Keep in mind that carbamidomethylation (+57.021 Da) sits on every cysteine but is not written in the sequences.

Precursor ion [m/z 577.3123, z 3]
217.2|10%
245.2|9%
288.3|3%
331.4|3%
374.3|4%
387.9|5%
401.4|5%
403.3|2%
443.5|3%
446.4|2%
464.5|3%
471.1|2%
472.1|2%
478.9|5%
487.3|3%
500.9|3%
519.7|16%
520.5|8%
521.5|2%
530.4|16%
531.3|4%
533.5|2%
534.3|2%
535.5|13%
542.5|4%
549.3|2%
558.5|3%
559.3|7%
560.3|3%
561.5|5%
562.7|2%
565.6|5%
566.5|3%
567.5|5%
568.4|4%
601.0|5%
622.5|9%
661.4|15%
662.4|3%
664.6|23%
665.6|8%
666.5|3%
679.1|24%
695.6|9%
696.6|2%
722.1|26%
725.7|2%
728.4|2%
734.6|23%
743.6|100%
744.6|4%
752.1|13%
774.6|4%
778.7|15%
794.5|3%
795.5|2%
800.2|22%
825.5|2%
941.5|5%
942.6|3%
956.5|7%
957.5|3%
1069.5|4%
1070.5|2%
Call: MLEIKDPELMELLR
Confidence in the match: 99%
Mods: none
Chemical formula: C76H132N18O23S2
Theoretical neutral mass: 1728.9154 Da
Matched intensity: 66%
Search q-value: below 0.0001
Stretches of unproven order: P7-E8
Annotation: 217.2: a(2); 245.2: b(2); 288.3: y(2); 374.3: b(3); 401.4: y(3); 478.9: b(8)(2+); 487.3: b(4); 500.9: y(8)(2+); 530.4: y(4); 531.3: y(4)+i; 535.5: b(9)(2+); 558.5: y(9)(2+); 601.0: b(10)(2+); 622.5: y(10)(2+); 661.4: y(5); 662.4: y(5)+i; 679.1: y(11)(2+); 722.1: b(12)(2+); 734.6: y(12)-H2O(2+); 743.6: y(12)(2+); 774.6: y(6); 778.7: b(13)(2+); 800.2: y(13)(2+); 956.5: b(8); 957.5: b(8)+i; 1069.5: b(9); 1070.5: b(9)+i

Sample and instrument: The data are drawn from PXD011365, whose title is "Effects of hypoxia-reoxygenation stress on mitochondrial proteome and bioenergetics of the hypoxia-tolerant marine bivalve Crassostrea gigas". Organism: Magallana gigas. Sample details: material: gill mitochondria; extract: phosphoprotein-enriched mitochondrial proteins. The protease here was trypsin. Fragmentation was carried out by CID. Fragment masses are of low resolution, good to about 0.5 m/z.